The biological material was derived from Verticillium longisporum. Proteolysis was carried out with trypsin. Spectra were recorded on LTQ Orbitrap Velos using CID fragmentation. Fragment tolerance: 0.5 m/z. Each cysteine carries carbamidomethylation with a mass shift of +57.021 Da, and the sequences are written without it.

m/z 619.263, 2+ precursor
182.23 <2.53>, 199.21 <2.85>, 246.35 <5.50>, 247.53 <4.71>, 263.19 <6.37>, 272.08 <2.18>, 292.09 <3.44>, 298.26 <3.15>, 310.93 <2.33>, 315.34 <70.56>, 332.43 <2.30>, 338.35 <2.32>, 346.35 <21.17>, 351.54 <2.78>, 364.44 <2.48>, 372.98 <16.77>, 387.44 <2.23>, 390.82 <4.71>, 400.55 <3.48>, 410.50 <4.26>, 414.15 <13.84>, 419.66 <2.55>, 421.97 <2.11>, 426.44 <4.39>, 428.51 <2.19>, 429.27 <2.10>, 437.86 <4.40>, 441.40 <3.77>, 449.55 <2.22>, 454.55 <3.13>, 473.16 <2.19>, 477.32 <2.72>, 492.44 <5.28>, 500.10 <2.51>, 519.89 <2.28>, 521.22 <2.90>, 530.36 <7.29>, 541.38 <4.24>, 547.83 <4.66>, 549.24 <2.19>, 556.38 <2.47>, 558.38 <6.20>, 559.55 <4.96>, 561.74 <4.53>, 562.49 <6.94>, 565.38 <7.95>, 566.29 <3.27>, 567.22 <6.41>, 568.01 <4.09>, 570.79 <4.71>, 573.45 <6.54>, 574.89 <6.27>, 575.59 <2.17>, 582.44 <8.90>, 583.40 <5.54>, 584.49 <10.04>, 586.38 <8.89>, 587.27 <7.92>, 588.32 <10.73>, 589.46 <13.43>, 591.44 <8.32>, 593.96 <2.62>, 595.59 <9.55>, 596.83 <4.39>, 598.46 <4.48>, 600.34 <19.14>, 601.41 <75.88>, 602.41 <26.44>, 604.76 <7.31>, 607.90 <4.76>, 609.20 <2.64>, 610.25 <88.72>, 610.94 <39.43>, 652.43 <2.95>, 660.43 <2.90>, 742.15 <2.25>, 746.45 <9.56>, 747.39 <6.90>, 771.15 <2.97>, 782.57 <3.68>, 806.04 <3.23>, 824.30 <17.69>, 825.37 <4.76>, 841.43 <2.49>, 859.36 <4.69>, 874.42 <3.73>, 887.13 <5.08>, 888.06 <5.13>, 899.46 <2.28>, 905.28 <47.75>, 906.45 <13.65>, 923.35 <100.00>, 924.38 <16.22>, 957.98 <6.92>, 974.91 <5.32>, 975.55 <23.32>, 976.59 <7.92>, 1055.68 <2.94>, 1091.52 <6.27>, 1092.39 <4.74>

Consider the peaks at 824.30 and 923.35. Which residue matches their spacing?
The gap amounts to 99.05; the matching residue is valine (V) at residue mass 99.07.

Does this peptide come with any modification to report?
Yes, as follows: oxidation on M2.

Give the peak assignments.
315.34 y3, 414.15 y4, 586.38 y6, 746.45 y7, 874.42 y8, 975.55 y9, 263.19 b2, 824.30 b7, 923.35 b8, 1091.52 b10, 298.26 y3-NH3, 905.28 b8-H2O, 610.25 precursor-H2O²⁺, 825.37 b7 M+1, 906.45 b8-H2O M+1, 924.38 b8 M+1, 976.59 y9 M+1, 1092.39 b10 M+1

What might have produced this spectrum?
DM(ox)TQCGDVPAK
How sure: almost certain, 99%

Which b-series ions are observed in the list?
b2, b7, b8 and b10.

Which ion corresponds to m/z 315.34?
The peak at m/z 315.34 is assigned to y3, which represents the last 3 residues (PAK), charge 1+.

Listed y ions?
y3, y4, y6, y7, y8 and y9.